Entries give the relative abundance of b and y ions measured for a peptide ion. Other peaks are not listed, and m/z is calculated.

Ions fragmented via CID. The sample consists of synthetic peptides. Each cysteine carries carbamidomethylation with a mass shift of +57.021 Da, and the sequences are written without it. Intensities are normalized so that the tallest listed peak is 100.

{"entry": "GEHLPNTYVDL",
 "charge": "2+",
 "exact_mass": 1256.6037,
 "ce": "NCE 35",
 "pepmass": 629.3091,
 "peaks": [
  {"mz": 247.129, "intensity": 30, "label": "y2"},
  {"mz": 324.130, "intensity": 2, "label": "b3"},
  {"mz": 346.197, "intensity": 9, "label": "y3"},
  {"mz": 437.214, "intensity": 10, "label": "b4"},
  {"mz": 456.714, "intensity": 13, "label": "b8(2+)"},
  {"mz": 506.248, "intensity": 25, "label": "b9(2+)"},
  {"mz": 509.261, "intensity": 6, "label": "y4"},
  {"mz": 563.762, "intensity": 100, "label": "b10(2+)"},
  {"mz": 600.798, "intensity": 19, "label": "y10(2+)"},
  {"mz": 610.308, "intensity": 3, "label": "y5"},
  {"mz": 648.310, "intensity": 5, "label": "b6"},
  {"mz": 749.358, "intensity": 9, "label": "b7"},
  {"mz": 821.404, "intensity": 8, "label": "y7"},
  {"mz": 912.421, "intensity": 28, "label": "b8"},
  {"mz": 1011.489, "intensity": 71, "label": "b9"},
  {"mz": 1126.516, "intensity": 5, "label": "b10"}
]}

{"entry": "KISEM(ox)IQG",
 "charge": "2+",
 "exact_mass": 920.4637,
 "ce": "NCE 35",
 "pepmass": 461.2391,
 "peaks": [
  {"mz": 204.098, "intensity": 7, "label": "y2"},
  {"mz": 242.186, "intensity": 7, "label": "b2"},
  {"mz": 317.182, "intensity": 3, "label": "y3"},
  {"mz": 329.218, "intensity": 2, "label": "b3"},
  {"mz": 359.694, "intensity": 8, "label": "b6(2+)"},
  {"mz": 423.723, "intensity": 100, "label": "b7(2+)"},
  {"mz": 605.296, "intensity": 13, "label": "b5"},
  {"mz": 680.292, "intensity": 3, "label": "y6"},
  {"mz": 718.380, "intensity": 25, "label": "b6"}
]}

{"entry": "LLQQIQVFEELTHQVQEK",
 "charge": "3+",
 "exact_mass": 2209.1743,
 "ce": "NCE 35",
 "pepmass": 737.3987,
 "peaks": [
  {"mz": 227.175, "intensity": 3, "label": "b2"},
  {"mz": 355.234, "intensity": 4, "label": "b3"},
  {"mz": 483.293, "intensity": 3, "label": "b4"},
  {"mz": 503.282, "intensity": 1, "label": "y4"},
  {"mz": 556.291, "intensity": 2, "label": "y9(2+)"},
  {"mz": 596.377, "intensity": 5, "label": "b5"},
  {"mz": 620.812, "intensity": 3, "label": "y10(2+)"},
  {"mz": 631.341, "intensity": 2, "label": "y5"},
  {"mz": 694.346, "intensity": 21, "label": "y11(2+)"},
  {"mz": 743.880, "intensity": 7, "label": "y12(2+)"},
  {"mz": 768.400, "intensity": 2, "label": "y6"},
  {"mz": 807.910, "intensity": 42, "label": "y13(2+)"},
  {"mz": 864.452, "intensity": 38, "label": "y14(2+)"},
  {"mz": 869.448, "intensity": 1, "label": "y7"},
  {"mz": 928.481, "intensity": 61, "label": "y15(2+)"},
  {"mz": 968.020, "intensity": 1, "label": "b16(2+)"},
  {"mz": 992.510, "intensity": 100, "label": "y16(2+)"},
  {"mz": 1032.542, "intensity": 2, "label": "b17(2+)"},
  {"mz": 1049.052, "intensity": 5, "label": "y17(2+)"}
]}